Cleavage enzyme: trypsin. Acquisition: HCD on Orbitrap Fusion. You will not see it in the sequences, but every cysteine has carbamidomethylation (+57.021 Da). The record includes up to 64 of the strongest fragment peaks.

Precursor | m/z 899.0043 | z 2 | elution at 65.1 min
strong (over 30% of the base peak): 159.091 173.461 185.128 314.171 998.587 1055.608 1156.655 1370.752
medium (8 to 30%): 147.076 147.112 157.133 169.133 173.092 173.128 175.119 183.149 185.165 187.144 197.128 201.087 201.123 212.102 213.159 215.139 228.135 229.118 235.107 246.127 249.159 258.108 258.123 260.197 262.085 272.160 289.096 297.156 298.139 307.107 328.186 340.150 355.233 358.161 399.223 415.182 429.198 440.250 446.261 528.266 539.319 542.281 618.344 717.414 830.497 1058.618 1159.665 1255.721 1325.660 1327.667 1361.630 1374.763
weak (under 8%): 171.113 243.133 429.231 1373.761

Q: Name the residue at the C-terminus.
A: K, that is, lysine.

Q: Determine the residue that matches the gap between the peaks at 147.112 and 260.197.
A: A gap of 113.085 fits leucine or isoleucine (L/I), residue mass 113.084.

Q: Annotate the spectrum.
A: 147.112 (y1 +K); 260.197 (y2 +L); 446.261 (y4 +AD); 618.344 (y6 +TA); 717.414 (y7 +V); 830.497 (y8 +I); 998.587 (y10 +PA); 1055.608 (y11 +G); 1156.655 (y12 +T); 1255.721 (y13 +V); 1370.752 (y14 +D); 185.128 (b2 +IA); 314.171 (b3 +E); 542.281 (b5 +ID); 429.231 (y4-NH3); 157.133 (a2); 173.092 (int(TA)); 173.128 (int(VT-CO)); 185.165 (int(IV-CO)); 201.087 (int(AE)); 201.123 (int(VT)); 213.159 (int(IV)); 215.139 (int(EI-CO)); 229.118 (int(ID)); 243.133 (int(EI)); 258.108 (int(AAD)); 272.160 (int(VTA)); 328.186 (int(IDV)); 340.150 (int(EID-H2O)); 358.161 (int(EID)); 429.198 (int(AEID))

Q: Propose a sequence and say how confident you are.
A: IAEIDVTGPAIVTAADLK
Match probability: 99%
Other candidates: nothing close